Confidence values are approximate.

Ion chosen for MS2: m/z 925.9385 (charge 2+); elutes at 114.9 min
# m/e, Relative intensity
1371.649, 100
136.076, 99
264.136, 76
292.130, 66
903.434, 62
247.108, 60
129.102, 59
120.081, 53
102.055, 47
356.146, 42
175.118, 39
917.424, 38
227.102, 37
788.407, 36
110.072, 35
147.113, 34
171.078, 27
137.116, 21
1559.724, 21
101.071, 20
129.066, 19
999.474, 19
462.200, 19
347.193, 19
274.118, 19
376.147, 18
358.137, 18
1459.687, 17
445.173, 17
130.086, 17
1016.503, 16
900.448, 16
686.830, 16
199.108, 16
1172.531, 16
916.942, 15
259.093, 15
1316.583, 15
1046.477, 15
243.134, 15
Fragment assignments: 101.071 is a1, 102.055 is immonium E, 129.102 is y1-H2O, 130.086 is y1-NH3, 136.076 is immonium Y, 147.113 is y1, 227.102 is internal PE, 259.093 is internal EE, 264.136 is a2, 274.118 is b2-H2O, 292.130 is b2, 347.193 is y3, 376.147 is b3-NH3, 462.200 is b4-H2O, 788.407 is y7, 903.434 is y8, 916.942 is precursor-H2O²⁺, 917.424 is precursor-NH3²⁺, 999.474 is y9-NH3, 1016.503 is y9, 1371.649 is y12, 1559.724 is y14
Match: QYTSPEEIDAQLQ(+0.98)AEK
Posterior probability: 0.50
Runners-up: QYTSPEEIDAQ(+0.98)LQAEK (confidence 0.35)
These differ only in where the modification sits.
From protein: 28 kDa heat- and acid-stable phosphoprotein (PDAP1, Q13442); Protein positions: 16-31

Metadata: Sample organism: Homo sapiens. The peptides come from proteins digested with trypsin. These are HCD spectra.